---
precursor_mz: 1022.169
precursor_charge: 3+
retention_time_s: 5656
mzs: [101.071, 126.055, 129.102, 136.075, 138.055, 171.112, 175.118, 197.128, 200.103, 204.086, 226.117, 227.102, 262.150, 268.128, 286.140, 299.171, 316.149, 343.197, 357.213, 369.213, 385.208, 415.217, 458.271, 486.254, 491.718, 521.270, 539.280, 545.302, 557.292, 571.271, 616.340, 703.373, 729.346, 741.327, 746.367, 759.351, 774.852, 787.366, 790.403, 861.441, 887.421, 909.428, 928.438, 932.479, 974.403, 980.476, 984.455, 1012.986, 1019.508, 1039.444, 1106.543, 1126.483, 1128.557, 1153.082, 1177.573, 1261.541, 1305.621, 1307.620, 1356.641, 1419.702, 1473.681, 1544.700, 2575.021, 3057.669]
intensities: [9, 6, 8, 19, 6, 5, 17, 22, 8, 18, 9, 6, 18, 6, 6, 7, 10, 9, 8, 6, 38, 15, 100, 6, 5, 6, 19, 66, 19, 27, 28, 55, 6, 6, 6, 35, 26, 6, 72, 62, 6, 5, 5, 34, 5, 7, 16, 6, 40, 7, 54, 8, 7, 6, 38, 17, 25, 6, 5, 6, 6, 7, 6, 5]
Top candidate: TSPVTASDPAGPSYAAATLQASSAASSASPVSR as its M+1 isotope
Certainty: 90%
Calculated monoisotopic mass: 3062.4793 Da | Protein match: DNA repair protein XRCC1 (XRCC1, P18887) | Location: 198-230 | Organism: Homo sapiens | Measured neutral mass: 3063.485 Da (M+1 peak) | Order not shown by the fragments: T1-P3, S7-D8, P9-G11, P12-A16, A17-Q20, P30-V31
What each peak is: 458.271 y4 | 790.403 y8 | 545.302 y5 | 861.441 y9 | 703.373 y7 | 1106.543 y12 | 1019.508 y11 | 385.208 b4 | 1177.573 y13 | 759.351 b8 | 932.479 y10 | 616.340 y6 | 571.271 int(PVTASD) | 197.128 int(PV) | 136.075 immonium Y | 557.292 b6 | 539.280 b6-H2O | 262.150 y2 | 175.118 y1 | 984.455 b11 | 101.071 immonium Q | 343.197 int(TLQ) | 226.117 int(PAG) | 200.103 int(QA) | 357.213 a4 | 369.213 int(PVTA) | 1473.681 b16 | 268.128 b3-H2O | 1153.082 y25++ | 286.140 b3 | 486.254 b5 | 909.428 b10-H2O

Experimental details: The sample was taken from Homo sapiens. The sample: method: strong cation exchange fractionation; extract: strong cation exchange peptide fraction; fraction: SCX fraction 3. Digestion of the proteins employed trypsin. The peptide ions were fragmented by HCD.